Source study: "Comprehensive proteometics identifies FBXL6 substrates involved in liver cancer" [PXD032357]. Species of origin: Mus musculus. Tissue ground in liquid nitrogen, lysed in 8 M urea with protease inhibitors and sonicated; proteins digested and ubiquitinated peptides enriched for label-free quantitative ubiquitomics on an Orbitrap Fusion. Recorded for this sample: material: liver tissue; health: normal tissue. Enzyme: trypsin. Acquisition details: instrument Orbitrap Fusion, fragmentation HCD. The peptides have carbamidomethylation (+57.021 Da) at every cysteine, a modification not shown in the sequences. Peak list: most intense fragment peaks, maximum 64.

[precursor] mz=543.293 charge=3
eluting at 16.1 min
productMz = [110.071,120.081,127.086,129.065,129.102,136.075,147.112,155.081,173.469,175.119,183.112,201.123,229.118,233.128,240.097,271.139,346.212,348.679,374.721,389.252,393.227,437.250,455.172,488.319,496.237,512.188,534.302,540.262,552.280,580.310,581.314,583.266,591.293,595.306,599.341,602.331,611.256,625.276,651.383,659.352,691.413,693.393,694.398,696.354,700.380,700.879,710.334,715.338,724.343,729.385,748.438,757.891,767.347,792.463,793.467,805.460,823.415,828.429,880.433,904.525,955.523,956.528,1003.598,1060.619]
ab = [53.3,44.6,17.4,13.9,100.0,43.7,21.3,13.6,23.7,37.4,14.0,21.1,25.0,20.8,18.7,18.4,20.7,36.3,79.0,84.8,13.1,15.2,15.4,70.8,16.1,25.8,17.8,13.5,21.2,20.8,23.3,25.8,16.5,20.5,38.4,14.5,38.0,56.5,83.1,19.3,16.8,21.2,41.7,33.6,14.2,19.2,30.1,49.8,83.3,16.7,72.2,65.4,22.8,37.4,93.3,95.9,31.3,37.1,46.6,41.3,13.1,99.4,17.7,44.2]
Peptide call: IDAMHGVVGPYVK(+114.04)K (near certain)
PTMs: a diglycine remnant of ubiquitin on K13 | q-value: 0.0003 | Species: Mus musculus | Neutral mass: 1626.857 Da | Order not shown by the fragments: A3-M4
Fragment assignments:
immonium H 110.071
internal-GP-CO 127.086
y1-H2O 129.102
immonium Y 136.075
y1 147.112
internal-GP 155.081
a2 201.123
b2 229.118
y5(2+) 374.721
y2 389.252
internal-HGVV 393.227
internal-DAMH 455.172
y3 488.319
y10(2+) 599.341
internal-PYVK(+114.04) 602.331
b6 625.276
y4 651.383
a7 696.354
y12(2+) 700.380
y12(2+) isotope 700.879
b7 724.343
y5 748.438
y13(2+) 757.891
y6 805.460
b8 823.415
b9 880.433
y7 904.525
y8 1003.598
y9 1060.619